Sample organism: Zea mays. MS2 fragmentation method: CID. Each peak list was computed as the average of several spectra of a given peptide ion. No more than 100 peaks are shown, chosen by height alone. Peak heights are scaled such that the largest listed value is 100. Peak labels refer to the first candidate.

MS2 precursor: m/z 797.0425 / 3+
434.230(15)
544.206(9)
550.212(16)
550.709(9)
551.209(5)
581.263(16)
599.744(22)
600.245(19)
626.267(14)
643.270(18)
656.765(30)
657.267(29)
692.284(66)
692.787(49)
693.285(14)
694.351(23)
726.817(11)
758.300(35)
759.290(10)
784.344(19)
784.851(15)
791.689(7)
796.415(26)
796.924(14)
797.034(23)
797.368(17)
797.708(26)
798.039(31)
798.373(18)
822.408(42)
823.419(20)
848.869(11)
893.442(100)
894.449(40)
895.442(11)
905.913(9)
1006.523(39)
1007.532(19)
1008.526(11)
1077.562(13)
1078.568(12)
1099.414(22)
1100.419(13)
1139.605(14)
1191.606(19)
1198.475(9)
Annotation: 434.23 (y3 +TWK), 581.26 (y4 +M(ox)), 694.35 (y5 +L), 822.41 (y6 +Q), 893.44 (y7 +A), 1006.52 (y8 +L), 1077.56 (y9 +A), 1191.61 (y10 +N), 544.21 (b4), 643.27 (b5 +V), 758.30 (b6 +D), 1099.41 (b9 +PDE), 550.21 (b9^2+), 1198.48 (b10 +V), 599.74 (b10^2+), 656.77 (b11^2+ +N), 692.28 (b12^2+ +A), 784.34 (b14^2+ +LA), 797.03 (p^3+), 626.27 (internal PDEVNA), 550.71 (b9^2+ isotope), 551.21 (b9^2+ 2nd isotope), 600.25 (b10^2+ isotope), 657.27 (b11^2+ isotope), 692.79 (b12^2+ isotope), 693.29 (b12^2+ 2nd isotope), 784.85 (b14^2+ isotope), 797.37 (p^3+ isotope), 797.71 (p^3+ 2nd isotope), 798.04 (p^3+ 3rd isotope), 823.42 (y6 isotope), 894.45 (y7 isotope), 895.44 (y7 2nd isotope), 1007.53 (y8 isotope), 1008.53 (y8 2nd isotope), 1078.57 (y9 isotope), 1100.42 (b9 isotope)
Possible peptides:
#1 YHNEVDPDEVNALAQLM(ox)TWK, high
#2 YHNEVDPDEVNALAQLMTW(ox)K, very low
Mods: oxidation on M17 | Elemental formula: C105H157N27O35S | Monoisotopic mass: 2388.1056 Da | Share of listed intensity explained: 88% | Backbone bonds with an ion: 12 of 19